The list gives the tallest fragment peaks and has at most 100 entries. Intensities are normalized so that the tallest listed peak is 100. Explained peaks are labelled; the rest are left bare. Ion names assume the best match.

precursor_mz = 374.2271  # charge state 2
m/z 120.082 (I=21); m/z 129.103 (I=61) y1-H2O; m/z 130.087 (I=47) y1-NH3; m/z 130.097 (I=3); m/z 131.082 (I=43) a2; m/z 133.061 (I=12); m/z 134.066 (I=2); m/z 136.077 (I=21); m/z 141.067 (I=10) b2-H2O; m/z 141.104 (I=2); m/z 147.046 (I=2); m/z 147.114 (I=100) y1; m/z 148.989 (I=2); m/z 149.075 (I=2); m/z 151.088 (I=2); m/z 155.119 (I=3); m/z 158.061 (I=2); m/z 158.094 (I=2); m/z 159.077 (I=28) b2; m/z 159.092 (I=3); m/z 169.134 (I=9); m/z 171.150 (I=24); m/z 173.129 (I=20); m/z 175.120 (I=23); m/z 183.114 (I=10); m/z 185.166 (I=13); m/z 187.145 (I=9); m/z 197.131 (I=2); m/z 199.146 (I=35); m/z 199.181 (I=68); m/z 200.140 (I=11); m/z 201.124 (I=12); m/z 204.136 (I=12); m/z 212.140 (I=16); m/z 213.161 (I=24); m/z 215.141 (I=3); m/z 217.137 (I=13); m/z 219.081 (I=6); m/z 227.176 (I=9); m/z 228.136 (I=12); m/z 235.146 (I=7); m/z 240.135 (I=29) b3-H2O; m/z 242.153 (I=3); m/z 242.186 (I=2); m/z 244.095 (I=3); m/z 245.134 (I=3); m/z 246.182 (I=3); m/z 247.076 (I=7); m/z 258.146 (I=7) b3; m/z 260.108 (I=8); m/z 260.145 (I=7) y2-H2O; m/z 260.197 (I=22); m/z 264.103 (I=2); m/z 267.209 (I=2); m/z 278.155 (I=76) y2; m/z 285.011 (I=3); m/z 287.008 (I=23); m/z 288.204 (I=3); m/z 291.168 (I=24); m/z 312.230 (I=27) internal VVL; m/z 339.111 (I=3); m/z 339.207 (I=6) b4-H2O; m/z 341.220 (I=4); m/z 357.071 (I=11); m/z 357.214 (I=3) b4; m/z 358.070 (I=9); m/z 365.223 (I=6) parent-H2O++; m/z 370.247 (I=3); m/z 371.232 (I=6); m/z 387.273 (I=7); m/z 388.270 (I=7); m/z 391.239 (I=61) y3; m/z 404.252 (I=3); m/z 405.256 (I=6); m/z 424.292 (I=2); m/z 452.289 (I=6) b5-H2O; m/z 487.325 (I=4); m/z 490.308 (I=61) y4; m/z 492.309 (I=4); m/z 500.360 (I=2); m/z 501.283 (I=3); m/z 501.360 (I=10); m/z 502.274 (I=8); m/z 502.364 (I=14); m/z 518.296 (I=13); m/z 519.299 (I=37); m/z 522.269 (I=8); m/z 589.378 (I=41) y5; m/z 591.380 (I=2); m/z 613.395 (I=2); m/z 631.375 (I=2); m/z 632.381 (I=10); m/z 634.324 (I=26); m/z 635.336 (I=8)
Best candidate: GTVVLMK
Confidence: 0.99
PTMs: none
Theoretical neutral mass: 746.4360 Da
Error: +4.8 ppm
Matched intensity: 46%
Cleavages seen: 5 of 6
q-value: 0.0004
Neutral mass: 746.440 Da

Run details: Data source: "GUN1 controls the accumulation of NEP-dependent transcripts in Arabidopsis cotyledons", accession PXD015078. The sample was obtained from Arabidopsis thaliana. Sample details: strain: Col-0; genotype: wild type; material: seedlings (cotyledons); treatment: lincomycin; time: 6 days after sowing; extract: soluble protein fraction. The digest was prepared with trypsin. MS used: Q Exactive.